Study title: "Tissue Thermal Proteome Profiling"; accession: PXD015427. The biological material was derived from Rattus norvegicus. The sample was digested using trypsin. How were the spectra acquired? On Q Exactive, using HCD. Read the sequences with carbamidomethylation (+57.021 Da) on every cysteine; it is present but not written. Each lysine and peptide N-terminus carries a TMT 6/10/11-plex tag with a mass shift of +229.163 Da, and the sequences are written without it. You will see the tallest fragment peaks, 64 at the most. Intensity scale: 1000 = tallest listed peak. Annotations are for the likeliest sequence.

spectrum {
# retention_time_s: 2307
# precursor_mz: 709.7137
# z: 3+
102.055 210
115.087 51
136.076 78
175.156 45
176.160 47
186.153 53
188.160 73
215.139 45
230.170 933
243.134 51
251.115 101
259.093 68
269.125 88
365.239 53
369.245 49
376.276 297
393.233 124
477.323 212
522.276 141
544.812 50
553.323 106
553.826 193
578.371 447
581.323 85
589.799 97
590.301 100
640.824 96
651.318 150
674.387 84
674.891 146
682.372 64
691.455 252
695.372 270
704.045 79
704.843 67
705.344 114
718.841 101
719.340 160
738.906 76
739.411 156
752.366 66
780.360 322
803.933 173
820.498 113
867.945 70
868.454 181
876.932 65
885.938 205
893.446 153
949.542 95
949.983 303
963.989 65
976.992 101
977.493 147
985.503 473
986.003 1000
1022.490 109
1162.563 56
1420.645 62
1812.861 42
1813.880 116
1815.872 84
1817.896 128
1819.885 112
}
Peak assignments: y1 +K (376.276), y2 +T (477.323), y3 +T (578.371), y4 +I (691.455), y5 +E (820.498), y6 +E (949.542), y7++ +R (553.323), y9++ +LE (674.387), y10++ +E (738.906), y12++ +EE (867.945), b1 +Y (393.233), b2 +E (522.276), b3 +E (651.318), b4 +E (780.360), b5 +L (893.446), b6 +E (1022.490), b7++ +R (589.799), b9++ +EE (718.841), y7-NH3++ (544.812), a1 (365.239), a4 (752.366), imm. E (102.055), imm. Y (136.076), intact tag (230.170), b7++ 13C (590.301), b9++ 13C (719.340)
Potential peptides:
* YEEELEREEITTK: 99%
Mods: only the fixed ones
Formula: C87[13C]8H153N19[15N]2O33
Calculated mass: 2126.1149 Da
Precursor mass error: +2.1 ppm
Cleavages seen: 12 of 12
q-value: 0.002
Protein match: Similar to XAP-5 protein (Predicted), isoform CRA_a (Fam50a, A6KRQ9)
Location: 140-152